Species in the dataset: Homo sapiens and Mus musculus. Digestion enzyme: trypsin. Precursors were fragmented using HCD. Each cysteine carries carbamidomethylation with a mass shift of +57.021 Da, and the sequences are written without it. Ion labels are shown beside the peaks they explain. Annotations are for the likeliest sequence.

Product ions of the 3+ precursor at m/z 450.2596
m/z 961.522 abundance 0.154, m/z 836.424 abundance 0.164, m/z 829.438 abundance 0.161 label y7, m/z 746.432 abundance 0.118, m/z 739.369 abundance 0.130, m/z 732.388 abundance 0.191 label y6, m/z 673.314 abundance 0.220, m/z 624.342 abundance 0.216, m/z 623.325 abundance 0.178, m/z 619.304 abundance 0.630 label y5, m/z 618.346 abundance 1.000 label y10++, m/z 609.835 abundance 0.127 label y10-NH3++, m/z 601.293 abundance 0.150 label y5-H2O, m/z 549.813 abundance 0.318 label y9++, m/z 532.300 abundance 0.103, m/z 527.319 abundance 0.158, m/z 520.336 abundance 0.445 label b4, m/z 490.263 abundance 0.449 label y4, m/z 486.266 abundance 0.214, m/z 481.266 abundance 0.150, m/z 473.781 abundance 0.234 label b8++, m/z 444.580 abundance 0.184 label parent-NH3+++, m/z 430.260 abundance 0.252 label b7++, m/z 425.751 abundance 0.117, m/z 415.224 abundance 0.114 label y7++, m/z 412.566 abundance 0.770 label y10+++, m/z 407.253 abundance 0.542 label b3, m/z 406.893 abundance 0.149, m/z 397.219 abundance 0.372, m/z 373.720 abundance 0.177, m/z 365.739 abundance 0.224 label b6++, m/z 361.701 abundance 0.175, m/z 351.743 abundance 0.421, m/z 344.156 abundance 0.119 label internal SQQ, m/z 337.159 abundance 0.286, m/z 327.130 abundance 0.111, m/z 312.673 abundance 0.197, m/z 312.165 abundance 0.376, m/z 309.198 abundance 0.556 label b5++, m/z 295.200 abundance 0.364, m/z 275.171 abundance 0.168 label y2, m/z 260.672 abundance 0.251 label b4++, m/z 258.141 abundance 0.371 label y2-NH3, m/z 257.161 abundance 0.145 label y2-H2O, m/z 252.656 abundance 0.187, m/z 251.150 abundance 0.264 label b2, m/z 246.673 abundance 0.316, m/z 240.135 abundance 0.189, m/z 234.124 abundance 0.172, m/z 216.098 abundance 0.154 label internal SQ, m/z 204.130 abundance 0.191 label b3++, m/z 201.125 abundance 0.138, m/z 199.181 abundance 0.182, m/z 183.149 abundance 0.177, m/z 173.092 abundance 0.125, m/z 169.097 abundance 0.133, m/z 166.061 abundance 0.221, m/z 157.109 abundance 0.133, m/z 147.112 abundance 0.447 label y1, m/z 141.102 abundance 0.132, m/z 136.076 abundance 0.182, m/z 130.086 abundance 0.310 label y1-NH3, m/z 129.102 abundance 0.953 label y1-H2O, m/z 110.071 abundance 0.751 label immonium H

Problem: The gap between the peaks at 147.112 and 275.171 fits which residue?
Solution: The residue matching the gap of 128.059 is glutamine (Q), residue mass 128.059.

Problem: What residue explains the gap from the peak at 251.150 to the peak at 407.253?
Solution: The gap amounts to 156.103; the matching residue is arginine (R) at residue mass 156.101.

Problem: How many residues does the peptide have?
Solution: 11 amino acid residues.

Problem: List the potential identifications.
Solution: LHRIPIESQQK
P(correct): 0.99
Other candidates: -